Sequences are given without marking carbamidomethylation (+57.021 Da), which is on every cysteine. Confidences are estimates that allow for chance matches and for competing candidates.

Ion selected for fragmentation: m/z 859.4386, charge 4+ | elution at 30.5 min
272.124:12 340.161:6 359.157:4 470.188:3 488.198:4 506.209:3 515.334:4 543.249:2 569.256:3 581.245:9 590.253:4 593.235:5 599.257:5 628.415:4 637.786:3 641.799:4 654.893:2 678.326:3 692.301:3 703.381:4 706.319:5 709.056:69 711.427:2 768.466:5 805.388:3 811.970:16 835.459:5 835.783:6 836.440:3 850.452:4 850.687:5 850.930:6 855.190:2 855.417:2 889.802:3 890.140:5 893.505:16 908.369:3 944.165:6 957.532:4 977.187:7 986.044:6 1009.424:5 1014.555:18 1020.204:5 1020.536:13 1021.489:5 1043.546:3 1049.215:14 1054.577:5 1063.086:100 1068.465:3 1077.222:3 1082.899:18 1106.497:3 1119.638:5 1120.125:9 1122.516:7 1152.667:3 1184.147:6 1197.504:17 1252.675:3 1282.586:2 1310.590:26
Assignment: STTSEVYYHEIPGGQYSNLRPQVAELGLLGR (confident, 99%)
Modifications: none
Calculated monoisotopic mass: 3433.7266 Da
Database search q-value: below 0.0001
From protein: Pyruvate carboxylase (pyc, Q1D5L2)
Organism: Myxococcus xanthus
Observed mass: 3433.725 Da
Order taken from the database: S1-T2, P21-E25, G27-R31
Fragment matches:
1063.086  y20²⁺
709.056  y20³⁺
1310.590  b11
1082.899  y29³⁺
1014.555  y19²⁺
1197.504  b10
893.505  y16²⁺
811.970  y15²⁺
1049.215  y28³⁺
1020.536  y27³⁺ M+1
272.124  b3-H2O
977.187  y26³⁺
1184.147  y22²⁺
340.161  int PGGQ
944.165  y25³⁺
986.044  y18²⁺
1119.638  y21²⁺
1020.204  y27³⁺
835.459  y23³⁺
890.140  y24³⁺ M+1
1054.577  y20-NH3²⁺
768.466  y14²⁺
599.257  b10²⁺
593.235  int YYHE
488.198  b5-H2O
515.334  y5
957.532  y17²⁺
590.253  b10-H2O²⁺
628.415  y6
359.157  b4-H2O
1252.675  y23²⁺
1152.667  y11
1068.465  b9
889.802  y24³⁺
506.209  b5
711.427  y13²⁺
654.893  y12²⁺
855.190  precursor-NH3⁴⁺

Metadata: Taxon: Myxococcus xanthus DK 1622. Protein cleavage by trypsin. MS instrument: Orbitrap Exploris 480 | fragmentation: HCD.